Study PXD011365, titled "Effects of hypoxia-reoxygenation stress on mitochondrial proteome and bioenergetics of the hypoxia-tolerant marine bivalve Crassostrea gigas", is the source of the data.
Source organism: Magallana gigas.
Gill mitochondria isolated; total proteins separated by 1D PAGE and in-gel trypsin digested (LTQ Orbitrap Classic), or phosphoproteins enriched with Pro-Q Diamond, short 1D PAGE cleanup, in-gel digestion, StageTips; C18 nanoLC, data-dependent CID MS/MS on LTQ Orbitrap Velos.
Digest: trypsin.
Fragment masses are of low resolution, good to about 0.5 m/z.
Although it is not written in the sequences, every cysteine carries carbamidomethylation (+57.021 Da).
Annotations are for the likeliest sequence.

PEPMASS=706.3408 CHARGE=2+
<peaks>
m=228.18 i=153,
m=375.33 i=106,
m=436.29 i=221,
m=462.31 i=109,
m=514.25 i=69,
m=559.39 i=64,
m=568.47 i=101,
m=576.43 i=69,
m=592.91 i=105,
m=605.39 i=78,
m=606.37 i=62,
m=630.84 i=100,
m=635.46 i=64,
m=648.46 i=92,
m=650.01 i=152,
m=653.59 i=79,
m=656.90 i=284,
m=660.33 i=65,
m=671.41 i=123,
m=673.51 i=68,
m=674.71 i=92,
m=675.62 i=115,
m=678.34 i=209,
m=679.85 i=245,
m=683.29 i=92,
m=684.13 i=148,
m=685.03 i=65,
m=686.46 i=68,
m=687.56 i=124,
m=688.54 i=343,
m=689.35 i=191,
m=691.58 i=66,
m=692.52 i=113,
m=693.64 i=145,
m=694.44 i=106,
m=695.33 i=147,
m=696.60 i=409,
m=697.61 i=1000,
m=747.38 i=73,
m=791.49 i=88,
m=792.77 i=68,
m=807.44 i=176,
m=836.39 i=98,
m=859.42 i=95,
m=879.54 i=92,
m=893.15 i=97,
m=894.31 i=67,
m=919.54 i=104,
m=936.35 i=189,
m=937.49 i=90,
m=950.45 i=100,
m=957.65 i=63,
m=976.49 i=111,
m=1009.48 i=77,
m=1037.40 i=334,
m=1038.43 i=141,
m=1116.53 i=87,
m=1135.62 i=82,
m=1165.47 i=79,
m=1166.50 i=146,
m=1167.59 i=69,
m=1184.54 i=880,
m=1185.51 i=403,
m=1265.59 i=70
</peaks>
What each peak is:
ion	m/z
y4	436.29
y6 +EI	678.34
y7 +E	807.44
y8 +E	936.35
y9 +T	1037.40
y10 +F	1184.54
y10²⁺	592.91
y11²⁺ +Q	656.90
b2 +VQ	228.18
b3 +F	375.33
b5 +TE	605.39
b8 +EEI	976.49
b11 +SAM	1265.59
y6-H2O	660.33
b10-H2O	1116.53
prec-H2O²⁺	697.61
y8 M+1	937.49
y9 M+1	1038.43
y10 M+1	1185.51
Suggested sequence: VQFTEEEISAMK (0.99)
Mods: none; Elemental formula: C61H98N14O22S; Calculated monoisotopic mass: 1410.6701 Da; Share of listed intensity explained: 48%; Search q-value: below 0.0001; Precursor neutral mass: 1410.667 Da; Order not shown by the fragments: E7-I8, S9-M11